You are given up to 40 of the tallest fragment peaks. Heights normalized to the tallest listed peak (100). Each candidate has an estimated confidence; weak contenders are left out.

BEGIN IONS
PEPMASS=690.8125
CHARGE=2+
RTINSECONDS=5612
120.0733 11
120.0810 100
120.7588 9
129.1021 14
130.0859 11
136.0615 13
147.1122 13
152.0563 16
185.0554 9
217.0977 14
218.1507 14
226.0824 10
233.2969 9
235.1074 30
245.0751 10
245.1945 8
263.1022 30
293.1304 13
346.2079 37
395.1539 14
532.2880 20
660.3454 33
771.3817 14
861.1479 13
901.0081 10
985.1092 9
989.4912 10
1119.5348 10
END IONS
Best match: FDENSQGAWGAAK (99%)
Modified residues: none
Elemental formula: C60H85N17O21
Calculated monoisotopic mass: 1379.6106 Da
Mass error: -0.1 ppm
Explained intensity: 64%
Backbone bonds with an ion: 6 of 12
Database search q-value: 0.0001
Fragment assignments:
120.0810,immonium F
346.2079,y4
660.3454,y7
235.1074,a2
263.1022,b2
532.2880,y5
218.1507,y2
771.3817,y8-NH3
129.1021,y1-H2O
147.1122,y1
130.0859,y1-NH3
245.0751,int DE

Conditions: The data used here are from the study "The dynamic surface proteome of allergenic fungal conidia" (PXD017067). The protein sample was treated with trypsin for digestion. The experiment used Q Exactive as its mass spectrometer.